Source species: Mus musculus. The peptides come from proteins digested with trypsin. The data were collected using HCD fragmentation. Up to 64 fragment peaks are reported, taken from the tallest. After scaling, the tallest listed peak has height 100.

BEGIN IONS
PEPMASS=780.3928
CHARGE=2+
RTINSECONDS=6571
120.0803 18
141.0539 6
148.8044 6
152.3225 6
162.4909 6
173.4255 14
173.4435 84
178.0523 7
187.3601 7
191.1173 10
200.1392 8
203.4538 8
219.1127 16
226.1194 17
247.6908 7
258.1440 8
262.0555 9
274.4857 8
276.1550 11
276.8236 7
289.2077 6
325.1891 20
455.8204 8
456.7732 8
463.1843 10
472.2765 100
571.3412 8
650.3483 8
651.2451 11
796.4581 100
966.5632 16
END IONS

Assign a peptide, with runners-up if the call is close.
  FAEDMGIPQVPVEK (very strong, 99%)

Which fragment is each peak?
immonium F 120.0803, a2 191.1173, b2 219.1127, internal PQ 226.1194, y2-H2O 258.1440, y2 276.1550, internal PQV 325.1891, b4 463.1843, y4 472.2765, y5 571.3412, internal PQVPVE 650.3483, b6 651.2451, y7 796.4581, y9 966.5632

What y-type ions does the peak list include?
y2, y4, y5, y7 and y9.

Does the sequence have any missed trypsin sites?
No, none.

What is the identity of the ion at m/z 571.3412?
The ion y5 gives the peak at m/z 571.3412; it corresponds to the last 5 residues (VPVEK), charge 1+.

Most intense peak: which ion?
m/z 796.4581 is labelled y7, which refers to the last 7 residues (PQVPVEK), charge 1+.